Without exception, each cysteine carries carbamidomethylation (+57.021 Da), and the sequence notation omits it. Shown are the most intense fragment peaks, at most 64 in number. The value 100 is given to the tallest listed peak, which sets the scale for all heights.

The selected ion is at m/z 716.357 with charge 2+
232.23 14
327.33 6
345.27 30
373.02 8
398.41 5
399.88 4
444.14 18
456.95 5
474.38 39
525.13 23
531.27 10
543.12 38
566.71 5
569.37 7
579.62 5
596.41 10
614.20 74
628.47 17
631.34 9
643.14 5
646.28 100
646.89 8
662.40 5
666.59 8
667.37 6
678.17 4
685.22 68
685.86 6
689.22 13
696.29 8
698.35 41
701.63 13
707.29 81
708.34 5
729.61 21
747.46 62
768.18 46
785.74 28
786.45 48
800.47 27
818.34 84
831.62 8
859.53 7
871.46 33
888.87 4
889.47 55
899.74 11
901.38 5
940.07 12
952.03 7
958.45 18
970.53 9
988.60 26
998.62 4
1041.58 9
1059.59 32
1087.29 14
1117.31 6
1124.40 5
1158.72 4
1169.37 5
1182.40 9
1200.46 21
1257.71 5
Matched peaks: 646.28 y6, 818.34 y8, 707.29 precursor-H2O^2, 614.20 b7, 685.22 b8, 747.46 y7, 889.47 y9, 786.45 b9, 474.38 y4, 543.12 b6, 1059.59 y11, 345.27 y3, 800.47 y8-H2O, 988.60 y10, 525.13 b6-H2O, 1200.46 b13, 958.45 b11, 444.14 b5, 628.47 y6-H2O, 232.23 y2, 1087.29 b12, 531.27 y5, 596.41 b7-H2O, 1041.58 y11-H2O, 1182.40 b13-H2O, 970.53 y10-H2O, 373.02 b4, 327.33 y3-H2O, 901.38 b10, 1257.71 b14, 1158.72 y12
Leading candidate: N[Deamidated]SAVAVAATN[Deamidated]GELGR - 99%
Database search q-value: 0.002
Protein's organism: Nephila pilipes
Measured neutral mass: 1430.699 Da

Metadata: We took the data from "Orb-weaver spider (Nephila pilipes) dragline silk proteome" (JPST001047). Source organism: Nephila pilipes. Sample conditions: material: dragline silk. The protease used was trypsin. Instrument used: LTQ Orbitrap. MS2 resolution: low (0.5 m/z tolerance).